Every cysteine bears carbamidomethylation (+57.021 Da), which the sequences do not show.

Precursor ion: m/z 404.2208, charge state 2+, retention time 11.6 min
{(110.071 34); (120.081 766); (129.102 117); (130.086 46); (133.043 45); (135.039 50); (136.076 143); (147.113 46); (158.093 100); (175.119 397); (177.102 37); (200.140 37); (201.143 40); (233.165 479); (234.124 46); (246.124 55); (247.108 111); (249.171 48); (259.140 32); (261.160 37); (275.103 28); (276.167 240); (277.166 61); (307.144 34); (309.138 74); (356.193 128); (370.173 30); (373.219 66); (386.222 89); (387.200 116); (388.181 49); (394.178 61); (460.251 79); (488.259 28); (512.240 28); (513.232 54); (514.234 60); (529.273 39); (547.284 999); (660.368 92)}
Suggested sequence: FISSPTR, probability 0.99
PTMs: none | Elemental formula: C36H58N10O11 | Error: -2.0 ppm | Matched intensity: 69% | Order taken from the database: none
Fragment annotation: y5 (547.284); imm. F (120.081); a2 (233.165); y1 (175.119); y2 (276.167); y3-17 (356.193); y1-17 (158.093); y6 (660.368); y4 (460.251); y3 (373.219); y5-18 (529.273); b2 (261.160); y2-17 (259.140)

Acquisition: Proteolysis: trypsin. What were the spectra measured on? Q Exactive.